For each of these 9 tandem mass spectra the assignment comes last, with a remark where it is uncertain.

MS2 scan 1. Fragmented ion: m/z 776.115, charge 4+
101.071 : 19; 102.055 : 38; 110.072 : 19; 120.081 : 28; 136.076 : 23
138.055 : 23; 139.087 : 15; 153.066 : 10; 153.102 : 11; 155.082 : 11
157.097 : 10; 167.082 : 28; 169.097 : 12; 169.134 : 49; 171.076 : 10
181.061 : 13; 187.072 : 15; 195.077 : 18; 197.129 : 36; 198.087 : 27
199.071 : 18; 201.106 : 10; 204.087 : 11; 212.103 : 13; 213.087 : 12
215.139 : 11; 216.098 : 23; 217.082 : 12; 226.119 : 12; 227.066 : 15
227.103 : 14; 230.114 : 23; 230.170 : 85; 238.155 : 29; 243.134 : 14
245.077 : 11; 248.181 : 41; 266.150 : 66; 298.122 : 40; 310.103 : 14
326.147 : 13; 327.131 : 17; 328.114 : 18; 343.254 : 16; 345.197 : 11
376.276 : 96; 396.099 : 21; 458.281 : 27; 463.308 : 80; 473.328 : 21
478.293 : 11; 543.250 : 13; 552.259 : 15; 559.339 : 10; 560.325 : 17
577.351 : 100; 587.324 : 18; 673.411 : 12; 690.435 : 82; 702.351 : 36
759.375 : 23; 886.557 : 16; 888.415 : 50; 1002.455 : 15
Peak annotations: -
What it could be: none found

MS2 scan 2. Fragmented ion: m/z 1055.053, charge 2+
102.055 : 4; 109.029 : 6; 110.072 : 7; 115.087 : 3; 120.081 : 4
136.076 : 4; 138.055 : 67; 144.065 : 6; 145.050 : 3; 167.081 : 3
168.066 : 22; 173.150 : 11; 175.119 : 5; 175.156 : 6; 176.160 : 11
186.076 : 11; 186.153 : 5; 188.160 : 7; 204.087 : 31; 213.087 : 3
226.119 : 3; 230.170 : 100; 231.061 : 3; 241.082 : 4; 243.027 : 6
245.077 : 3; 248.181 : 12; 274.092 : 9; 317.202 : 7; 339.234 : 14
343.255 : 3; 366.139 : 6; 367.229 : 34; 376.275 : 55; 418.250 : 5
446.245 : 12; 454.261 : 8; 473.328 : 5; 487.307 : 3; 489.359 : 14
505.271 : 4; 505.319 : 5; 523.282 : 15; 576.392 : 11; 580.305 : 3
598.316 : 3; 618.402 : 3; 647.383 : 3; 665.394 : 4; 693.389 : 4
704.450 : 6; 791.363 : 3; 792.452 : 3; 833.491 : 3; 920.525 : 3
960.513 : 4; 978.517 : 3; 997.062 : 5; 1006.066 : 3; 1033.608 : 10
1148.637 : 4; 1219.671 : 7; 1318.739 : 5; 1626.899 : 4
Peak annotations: 376.275 is y1, 489.359 is y2, 576.392 is y3, 704.450 is y4, 833.491 is y5, 920.525 is y6, 1033.608 is y7, 1148.637 is y8, 1219.671 is y9, 1318.739 is y10, 367.229 is b1, 454.261 is b2, 791.363 is b5, 523.282 is b3-H3PO4, 580.305 is b4-H3PO4, 693.389 is b5-H3PO4, 792.452 is b6-H3PO4, 978.517 is b8-H3PO4, 339.234 is a1, 1006.066 is precursor-H3PO4++, 102.055 is immonium E, 110.072 is immonium H, 230.170 is whole tag
What it could be:
* [TMT6plex]-HSS[Phospho]GIVADLSEQSLK[TMT6plex] (high)
Chemical formula: C82[13C]8H152N21[15N]2O32P
Calculated monoisotopic mass: 2108.0920 Da
Intensity explained: 50%
Taxon: Homo sapiens

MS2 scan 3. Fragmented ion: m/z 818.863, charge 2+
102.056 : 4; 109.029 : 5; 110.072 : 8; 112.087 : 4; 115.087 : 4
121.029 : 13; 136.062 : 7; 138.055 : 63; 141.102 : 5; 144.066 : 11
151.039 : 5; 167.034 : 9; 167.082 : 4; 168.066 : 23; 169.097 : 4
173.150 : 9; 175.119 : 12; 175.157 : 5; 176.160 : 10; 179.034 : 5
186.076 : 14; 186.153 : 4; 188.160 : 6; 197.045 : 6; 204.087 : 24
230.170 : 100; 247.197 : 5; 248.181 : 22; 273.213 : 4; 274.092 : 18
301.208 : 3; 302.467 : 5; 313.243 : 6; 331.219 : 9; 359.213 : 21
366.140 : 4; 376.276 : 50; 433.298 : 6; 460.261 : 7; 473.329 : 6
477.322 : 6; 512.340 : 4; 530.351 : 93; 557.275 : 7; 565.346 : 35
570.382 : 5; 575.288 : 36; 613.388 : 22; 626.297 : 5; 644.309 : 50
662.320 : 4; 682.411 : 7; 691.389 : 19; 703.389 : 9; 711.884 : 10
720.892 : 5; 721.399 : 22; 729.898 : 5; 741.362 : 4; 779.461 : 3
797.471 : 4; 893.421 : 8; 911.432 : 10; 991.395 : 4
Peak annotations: 376.276 is y1, 433.298 is y2, 530.351 is y3, 359.213 is b1, 460.261 is b2, 575.288 is b3, 512.340 is y3-H2O, 613.388 is y4-H3PO4, 797.471 is y6-H3PO4, 557.275 is b3-H2O, 644.309 is b4-H3PO4, 741.362 is b5-H3PO4, 331.219 is a1, 102.056 is immonium E, 230.170 is whole tag
What it could be:
* [TMT6plex]-ETDS[Phospho]PST[Phospho]PGK[TMT6plex] (moderate)
* [TMT6plex]-ETDSPS[Phospho]T[Phospho]PGK[TMT6plex] (very low)
Taxon: Homo sapiens

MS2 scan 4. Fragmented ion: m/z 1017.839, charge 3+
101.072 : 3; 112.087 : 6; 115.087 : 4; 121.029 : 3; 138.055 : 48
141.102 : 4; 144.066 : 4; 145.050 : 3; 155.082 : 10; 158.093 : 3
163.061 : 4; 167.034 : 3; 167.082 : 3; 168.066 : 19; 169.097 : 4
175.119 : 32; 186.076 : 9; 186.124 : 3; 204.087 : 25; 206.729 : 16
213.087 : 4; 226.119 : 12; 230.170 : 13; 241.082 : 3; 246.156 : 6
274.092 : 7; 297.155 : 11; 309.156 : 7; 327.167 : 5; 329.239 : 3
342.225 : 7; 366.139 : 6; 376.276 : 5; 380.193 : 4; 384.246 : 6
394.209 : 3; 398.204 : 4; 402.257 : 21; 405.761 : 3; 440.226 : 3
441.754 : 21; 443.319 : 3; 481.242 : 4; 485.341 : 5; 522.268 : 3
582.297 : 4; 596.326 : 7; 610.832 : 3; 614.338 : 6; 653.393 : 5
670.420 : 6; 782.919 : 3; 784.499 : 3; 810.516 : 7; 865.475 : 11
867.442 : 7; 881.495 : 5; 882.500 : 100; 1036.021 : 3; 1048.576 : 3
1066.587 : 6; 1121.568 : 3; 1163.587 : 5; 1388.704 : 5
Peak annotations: -
What it could be: not identified

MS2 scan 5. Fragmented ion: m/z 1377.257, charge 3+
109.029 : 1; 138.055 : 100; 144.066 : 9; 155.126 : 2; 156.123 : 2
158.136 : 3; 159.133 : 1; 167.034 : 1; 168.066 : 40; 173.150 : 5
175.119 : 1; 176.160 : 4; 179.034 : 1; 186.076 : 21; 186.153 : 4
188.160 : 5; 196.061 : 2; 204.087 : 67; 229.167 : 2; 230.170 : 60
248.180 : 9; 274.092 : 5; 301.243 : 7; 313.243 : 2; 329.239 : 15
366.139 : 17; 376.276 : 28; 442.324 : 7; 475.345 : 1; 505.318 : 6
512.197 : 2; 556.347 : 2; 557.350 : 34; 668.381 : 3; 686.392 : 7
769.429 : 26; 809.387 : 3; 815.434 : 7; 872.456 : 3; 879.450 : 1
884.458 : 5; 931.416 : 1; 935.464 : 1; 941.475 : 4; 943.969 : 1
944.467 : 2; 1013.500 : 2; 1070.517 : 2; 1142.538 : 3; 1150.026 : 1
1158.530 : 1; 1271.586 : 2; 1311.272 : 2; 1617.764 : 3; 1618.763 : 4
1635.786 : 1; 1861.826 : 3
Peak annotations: 376.276 is y1, 505.318 is y2, 668.381 is y3, 769.429 is y4, 884.458 is y5, 1013.500 is y6, 1142.538 is y7, 1271.586 is y8, 879.450 is y10++, 943.969 is y11++, 329.239 is b1, 442.324 is b2, 557.350 is b3, 686.392 is b4, 815.434 is b5, 872.456 is b6, 941.475 is b7-H3PO4, 1070.517 is b8-H3PO4, 1617.764 is b12-H3PO4, 809.387 is b12-H3PO4++, 1861.826 is b14-H3PO4, 931.416 is b14-H3PO4++, 301.243 is a1, 230.170 is whole tag, 944.467 is y11++ isotope, 1618.763 is b12-H3PO4 isotope
What it could be:
* [TMT6plex]-VLDEEGS[Phospho]EREFDEDS[Phospho]DEK[TMT6plex]EEEEDTYEK[TMT6plex] picked at isotope +2 (very high)
Chemical formula: C158[13C]12H260N35[15N]3O76P2
Calculated monoisotopic mass: 4126.7437 Da
Intensity explained: 43%
Taxon: Homo sapiens

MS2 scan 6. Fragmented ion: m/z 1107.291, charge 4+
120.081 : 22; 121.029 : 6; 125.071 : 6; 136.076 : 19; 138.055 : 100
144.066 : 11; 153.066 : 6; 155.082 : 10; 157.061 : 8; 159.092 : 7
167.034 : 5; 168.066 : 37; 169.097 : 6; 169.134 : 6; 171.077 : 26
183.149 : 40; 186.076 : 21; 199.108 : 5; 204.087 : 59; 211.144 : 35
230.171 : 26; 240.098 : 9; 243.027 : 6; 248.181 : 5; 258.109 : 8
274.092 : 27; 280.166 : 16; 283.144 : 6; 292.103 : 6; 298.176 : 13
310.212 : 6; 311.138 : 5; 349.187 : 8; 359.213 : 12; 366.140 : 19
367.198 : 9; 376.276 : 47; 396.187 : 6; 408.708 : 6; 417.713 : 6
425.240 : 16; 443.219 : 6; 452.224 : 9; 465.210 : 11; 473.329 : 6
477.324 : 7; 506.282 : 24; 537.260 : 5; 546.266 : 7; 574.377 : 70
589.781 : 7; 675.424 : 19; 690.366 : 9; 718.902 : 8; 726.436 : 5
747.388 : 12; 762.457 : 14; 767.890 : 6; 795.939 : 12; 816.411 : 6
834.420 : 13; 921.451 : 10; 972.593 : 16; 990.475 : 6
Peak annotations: -
What it could be: unidentified

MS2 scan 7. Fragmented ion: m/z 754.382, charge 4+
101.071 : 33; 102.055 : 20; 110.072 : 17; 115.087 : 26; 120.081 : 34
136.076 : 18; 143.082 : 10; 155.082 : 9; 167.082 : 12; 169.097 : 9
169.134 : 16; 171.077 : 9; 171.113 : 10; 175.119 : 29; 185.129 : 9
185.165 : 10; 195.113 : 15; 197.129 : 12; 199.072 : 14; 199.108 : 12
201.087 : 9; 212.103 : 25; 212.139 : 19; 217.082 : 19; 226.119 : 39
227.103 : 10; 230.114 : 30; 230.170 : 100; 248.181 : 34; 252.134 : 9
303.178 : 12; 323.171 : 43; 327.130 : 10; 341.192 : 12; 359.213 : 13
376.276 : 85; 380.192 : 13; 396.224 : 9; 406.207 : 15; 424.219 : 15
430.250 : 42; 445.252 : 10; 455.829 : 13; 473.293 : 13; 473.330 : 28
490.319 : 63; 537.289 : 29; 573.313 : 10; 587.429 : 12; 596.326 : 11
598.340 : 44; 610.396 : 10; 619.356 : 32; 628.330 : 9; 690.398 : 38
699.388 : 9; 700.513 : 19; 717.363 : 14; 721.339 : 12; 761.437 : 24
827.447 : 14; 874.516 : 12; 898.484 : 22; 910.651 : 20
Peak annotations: -
What it could be: none found

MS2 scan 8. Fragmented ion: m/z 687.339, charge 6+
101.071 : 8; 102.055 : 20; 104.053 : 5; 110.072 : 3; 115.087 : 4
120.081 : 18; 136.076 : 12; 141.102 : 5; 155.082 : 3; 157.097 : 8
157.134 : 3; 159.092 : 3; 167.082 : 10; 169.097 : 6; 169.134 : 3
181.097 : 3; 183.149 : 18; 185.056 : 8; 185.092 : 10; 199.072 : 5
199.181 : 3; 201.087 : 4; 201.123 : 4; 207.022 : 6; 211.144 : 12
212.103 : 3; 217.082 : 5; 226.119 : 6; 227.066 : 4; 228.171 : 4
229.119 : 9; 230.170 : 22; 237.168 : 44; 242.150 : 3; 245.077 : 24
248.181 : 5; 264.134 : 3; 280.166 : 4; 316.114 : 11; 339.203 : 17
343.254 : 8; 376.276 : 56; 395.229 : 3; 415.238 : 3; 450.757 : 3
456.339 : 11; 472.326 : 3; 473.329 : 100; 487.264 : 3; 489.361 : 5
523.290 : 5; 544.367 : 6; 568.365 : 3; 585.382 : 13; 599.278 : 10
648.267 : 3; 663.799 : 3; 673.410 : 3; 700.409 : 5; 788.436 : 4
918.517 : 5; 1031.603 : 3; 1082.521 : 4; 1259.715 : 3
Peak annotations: -
What it could be: not identified

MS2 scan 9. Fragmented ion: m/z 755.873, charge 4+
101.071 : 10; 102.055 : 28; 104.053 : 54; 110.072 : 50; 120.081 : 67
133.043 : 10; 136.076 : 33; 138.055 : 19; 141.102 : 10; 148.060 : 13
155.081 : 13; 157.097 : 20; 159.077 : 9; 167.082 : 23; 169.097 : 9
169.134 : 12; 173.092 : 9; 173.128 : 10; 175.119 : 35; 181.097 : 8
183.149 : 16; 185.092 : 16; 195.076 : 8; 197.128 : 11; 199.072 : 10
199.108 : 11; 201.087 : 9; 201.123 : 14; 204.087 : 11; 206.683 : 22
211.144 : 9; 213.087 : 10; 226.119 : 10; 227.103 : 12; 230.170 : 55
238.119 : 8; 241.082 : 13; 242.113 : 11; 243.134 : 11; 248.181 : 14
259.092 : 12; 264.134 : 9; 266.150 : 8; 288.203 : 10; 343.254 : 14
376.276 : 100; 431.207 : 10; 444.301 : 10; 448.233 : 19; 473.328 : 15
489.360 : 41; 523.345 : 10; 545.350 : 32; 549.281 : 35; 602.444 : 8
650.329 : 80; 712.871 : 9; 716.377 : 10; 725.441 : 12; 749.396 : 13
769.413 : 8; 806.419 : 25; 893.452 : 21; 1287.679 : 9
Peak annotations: -
What it could be: none found

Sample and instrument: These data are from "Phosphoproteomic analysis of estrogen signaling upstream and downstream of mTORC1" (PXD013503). The sample was sourced from Homo sapiens. Measurements were performed with Q Exactive as the instrument.